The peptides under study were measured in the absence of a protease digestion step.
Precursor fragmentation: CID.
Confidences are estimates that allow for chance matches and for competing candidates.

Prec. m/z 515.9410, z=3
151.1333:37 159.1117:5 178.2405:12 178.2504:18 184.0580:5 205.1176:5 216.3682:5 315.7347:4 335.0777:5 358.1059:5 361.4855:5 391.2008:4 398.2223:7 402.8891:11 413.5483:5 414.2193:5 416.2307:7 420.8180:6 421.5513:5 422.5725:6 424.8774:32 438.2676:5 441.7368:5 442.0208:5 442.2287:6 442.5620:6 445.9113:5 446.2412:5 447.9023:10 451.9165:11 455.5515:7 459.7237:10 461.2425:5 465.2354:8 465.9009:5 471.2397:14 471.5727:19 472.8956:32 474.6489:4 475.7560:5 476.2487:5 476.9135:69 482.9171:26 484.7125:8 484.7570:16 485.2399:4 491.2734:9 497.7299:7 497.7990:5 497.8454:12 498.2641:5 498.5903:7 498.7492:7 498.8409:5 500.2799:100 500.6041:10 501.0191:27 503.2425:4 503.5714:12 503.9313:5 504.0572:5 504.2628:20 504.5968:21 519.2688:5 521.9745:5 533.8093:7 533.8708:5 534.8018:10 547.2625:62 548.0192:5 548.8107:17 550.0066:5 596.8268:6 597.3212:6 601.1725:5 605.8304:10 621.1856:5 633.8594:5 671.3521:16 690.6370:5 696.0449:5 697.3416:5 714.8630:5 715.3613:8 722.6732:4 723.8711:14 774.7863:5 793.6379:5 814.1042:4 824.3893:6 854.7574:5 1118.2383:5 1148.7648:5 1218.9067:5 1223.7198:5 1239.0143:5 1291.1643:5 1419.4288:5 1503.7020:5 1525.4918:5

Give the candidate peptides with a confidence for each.
NRFEKRHKNMSV, probability 99%

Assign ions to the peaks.
500.2799 = y8++, 547.2625 = b4, 548.8107 = b8++, 484.7570 = b7++, 671.3521 = b10++, 605.8304 = b9++, 491.2734 = y8-H2O++, 715.3613 = y6, 416.2307 = b6++, 596.8268 = b9-H2O++, 597.3212 = b9-NH3++, 475.7560 = b7-H2O++, 476.2487 = b7-NH3++, 714.8630 = b11++, 205.1176 = y2, 697.3416 = y6-H2O, 519.2688 = a4

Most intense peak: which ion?
The m/z 500.2799 peak is y8++, meaning the last 8 residues (KRHKNMSV), charge 2+.

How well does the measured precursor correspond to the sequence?
We calculate m/z 515.9404, so the error is +1.1 ppm.

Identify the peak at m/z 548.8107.
m/z 548.8107 = b8++; the first 8 residues (NRFEKRHK), charge 2+.

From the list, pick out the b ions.
b4, b6, b7, b8, b9, b10 and b11.